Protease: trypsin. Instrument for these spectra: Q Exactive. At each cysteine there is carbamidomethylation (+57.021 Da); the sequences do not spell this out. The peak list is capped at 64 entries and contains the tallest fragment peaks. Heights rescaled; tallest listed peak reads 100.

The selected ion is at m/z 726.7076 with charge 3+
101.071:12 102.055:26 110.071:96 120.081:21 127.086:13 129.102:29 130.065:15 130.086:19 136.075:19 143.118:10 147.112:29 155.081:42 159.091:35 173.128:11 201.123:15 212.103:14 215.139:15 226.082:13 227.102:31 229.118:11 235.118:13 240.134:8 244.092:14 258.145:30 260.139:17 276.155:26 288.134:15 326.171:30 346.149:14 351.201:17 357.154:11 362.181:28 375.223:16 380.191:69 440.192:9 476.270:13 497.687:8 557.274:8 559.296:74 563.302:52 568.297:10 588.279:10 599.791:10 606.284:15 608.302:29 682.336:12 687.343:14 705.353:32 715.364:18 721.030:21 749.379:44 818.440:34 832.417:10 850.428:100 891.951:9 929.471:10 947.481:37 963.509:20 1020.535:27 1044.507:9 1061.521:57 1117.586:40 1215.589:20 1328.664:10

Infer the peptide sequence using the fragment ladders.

Taking the precursor at m/z 726.7076 with its charge of 3+, we get a neutral mass of 2177.101 Da.

y ladder as read from the C-terminus, with water plus a proton (19.018) as the base:
y1 147.112: +128.094 = K
y2 276.155: +129.043 = E
y3 375.223: +99.068 = V
y4 476.270: +101.047 = T
y5 563.302: +87.032 = S
y6 749.379: +186.077 = W
y7 850.428: +101.049 = T
y8 963.509: +113.081 = L/I
y9 1020.535: +57.026 = G
y10 1117.586: +97.051 = P
From the final y ion to the whole peptide (MH+): 1060.52 = an unresolved gap

Beginning at a proton (1.007), read the b ions from the N-terminus:
b(n) 380.191: +379.184 = an unresolved gap
b(n) 606.284: +226.093 = tentatively E + P, order unknown
b(n) 705.353: +99.069 = V
b(n) 818.440: +113.087 = L/I
b(n) 947.481: +129.041 = E
b(n) 1061.521: +114.040 = N
b(n) 1215.589: +154.068 = tentatively G + P, order unknown

These singly charged ions give only part of the sequence: <379.184><226.093>VLENPGLTWSTVEK. Mass does not tell L from I, so L stands for either.

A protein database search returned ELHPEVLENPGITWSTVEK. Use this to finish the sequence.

Gap 379.184 -> ELH (379.186)
Gap 226.093 -> PE (226.095)
Its calculated mass is 2177.100 Da, and the precursor gives 2177.101.

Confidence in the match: secure
Explained peaks: 147.112 (y1), 276.155 (y2), 375.223 (y3), 476.270 (y4), 563.302 (y5), 749.379 (y6), 850.428 (y7), 963.509 (y8), 1020.535 (y9), 1117.586 (y10), 559.296 (y10^2+), 380.191 (b3), 606.284 (b5), 705.353 (b6), 818.440 (b7), 947.481 (b8), 1061.521 (b9), 1215.589 (b11), 608.302 (b11^2+), 715.364 (b13^2+), 129.102 (y1-H2O), 130.086 (y1-NH3), 258.145 (y2-H2O), 832.417 (y7-H2O), 362.181 (b3-H2O), 588.279 (b5-H2O), 687.343 (b6-H2O), 929.471 (b8-H2O), 599.791 (b11-NH3^2+), 102.055 (a1), 215.139 (a2), 721.030 (prec-NH3^3+), 127.086 (internal-PG-CO), 155.081 (internal-PG), 173.128 (internal-TV-CO), 201.123 (internal-TV), 212.103 (internal-NP), 226.082 (internal-EN-H2O), 227.102 (internal-PE), 229.118 (internal-EV), 235.118 (internal-HP), 244.092 (internal-EN), 260.139 (internal-TW-CO), 288.134 (internal-TW), 326.171 (internal-PEV), 568.297 (internal-PEVLE), 682.336 (internal-PEVLEN), 110.071 (H immonium), 159.091 (W immonium)